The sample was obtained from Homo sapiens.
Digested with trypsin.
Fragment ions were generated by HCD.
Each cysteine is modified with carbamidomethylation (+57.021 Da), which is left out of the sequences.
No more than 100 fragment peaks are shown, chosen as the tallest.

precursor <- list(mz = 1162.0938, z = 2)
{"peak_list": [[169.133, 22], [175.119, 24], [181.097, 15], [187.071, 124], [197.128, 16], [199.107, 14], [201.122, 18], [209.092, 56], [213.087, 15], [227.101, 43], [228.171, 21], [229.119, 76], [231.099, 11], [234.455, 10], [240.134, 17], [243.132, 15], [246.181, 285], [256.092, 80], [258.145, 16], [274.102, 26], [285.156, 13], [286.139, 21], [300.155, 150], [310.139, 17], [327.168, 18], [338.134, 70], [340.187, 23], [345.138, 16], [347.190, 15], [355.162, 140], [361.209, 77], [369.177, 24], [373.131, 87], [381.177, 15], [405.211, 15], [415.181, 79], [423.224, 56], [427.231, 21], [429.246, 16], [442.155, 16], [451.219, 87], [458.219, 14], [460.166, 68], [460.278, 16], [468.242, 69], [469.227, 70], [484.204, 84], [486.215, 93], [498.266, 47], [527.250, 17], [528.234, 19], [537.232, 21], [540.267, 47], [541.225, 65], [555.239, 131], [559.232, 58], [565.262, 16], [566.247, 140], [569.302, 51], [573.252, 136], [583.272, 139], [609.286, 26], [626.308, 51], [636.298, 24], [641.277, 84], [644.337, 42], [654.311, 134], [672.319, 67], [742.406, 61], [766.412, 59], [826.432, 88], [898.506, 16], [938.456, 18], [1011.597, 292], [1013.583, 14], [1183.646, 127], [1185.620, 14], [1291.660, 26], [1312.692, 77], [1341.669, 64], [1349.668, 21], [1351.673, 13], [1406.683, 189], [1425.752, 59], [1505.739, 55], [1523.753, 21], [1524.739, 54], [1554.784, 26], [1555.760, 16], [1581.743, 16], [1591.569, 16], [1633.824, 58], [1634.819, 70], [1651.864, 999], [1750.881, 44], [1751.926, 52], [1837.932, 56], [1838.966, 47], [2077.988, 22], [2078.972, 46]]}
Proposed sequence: GEIDASVPELEGDLRGPQVDVK [99%]
Modified residues: none
Chemical formula: C99H163N27O37
Calculated monoisotopic mass: 2322.1703 Da
Precursor error: +1.2 ppm
Explained intensity: 61%
Bond coverage: 16 of 21
Protein: Neuroblast differentiation-associated protein AHNAK (AHNAK, Q09666)
Location: 1797-1818
Species: Homo sapiens
Residues the ladder does not order: G1-E2, G12-D13, G16-Q18, V21-K22
Fragment matches:
y2	246.181
y3	361.209
y4	460.278
y7	742.406
y8	898.506
y9	1011.597
y11	1183.646
y12	1312.692
y13	1425.752
y14	1554.784
y15	1651.864
y15^2+	826.432
y17	1837.932
b2	187.071
b3	300.155
b4	415.181
b5	486.215
b6	573.252
b7	672.319
b20	2077.988
y2-H2O	228.171
y15-H2O	1633.824
y15-NH3	1634.819
b6-H2O	555.239
b7-H2O	654.311
int VP-CO	169.133
int VP	197.128
int PE-CO	199.107
int ID-CO	201.122
int PE-H2O	209.092
int PE	227.101
int ID	229.119
int ASV-H2O	240.134
int EI	243.132
int DAS-H2O	256.092
int ASV	258.145
int DAS	274.102
int GDL	286.139
int PEL	340.187
int PELE	469.227
int PELEGD	641.277